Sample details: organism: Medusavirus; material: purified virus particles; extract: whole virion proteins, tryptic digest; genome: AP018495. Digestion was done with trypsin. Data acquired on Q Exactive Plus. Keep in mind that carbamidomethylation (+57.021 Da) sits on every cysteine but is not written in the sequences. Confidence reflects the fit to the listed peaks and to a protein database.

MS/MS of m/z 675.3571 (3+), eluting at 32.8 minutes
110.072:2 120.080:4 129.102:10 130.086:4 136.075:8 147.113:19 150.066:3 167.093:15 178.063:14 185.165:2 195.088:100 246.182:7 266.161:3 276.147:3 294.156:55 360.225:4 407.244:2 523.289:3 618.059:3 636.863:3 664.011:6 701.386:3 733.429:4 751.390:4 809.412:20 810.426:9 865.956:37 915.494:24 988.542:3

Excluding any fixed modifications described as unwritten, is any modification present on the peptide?
No, none.

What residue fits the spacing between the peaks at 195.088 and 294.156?
With a residue mass of 99.068, valine (V) matches the gap of 99.068.

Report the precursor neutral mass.
2023.049 Da, the result of (m/z minus 1.00728) times 3.

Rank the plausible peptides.
* GHVISEEQRPGTPLYNVK	confident, 99%

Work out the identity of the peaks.
110.07 is immonium H, 129.10 is y1-H2O, 130.09 is y1-NH3, 136.08 is immonium Y, 147.11 is y1, 167.09 is a2, 195.09 is b2, 246.18 is y2, 266.16 is a3, 276.15 is b3-H2O, 294.16 is b3, 360.23 is y3, 407.24 is b4, 523.29 is y4, 636.86 is y11^2+, 701.39 is y12^2+, 733.43 is y6, 751.39 is b14^2+, 809.41 is y14^2+, 865.96 is y15^2+, 915.49 is y16^2+, 988.54 is y9

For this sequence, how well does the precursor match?
Against the calculated m/z of 675.3568, the error is +0.4 ppm.

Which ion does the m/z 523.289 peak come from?
m/z 523.289 is assigned as y4, that is, the last 4 residues (YNVK), charge 1+.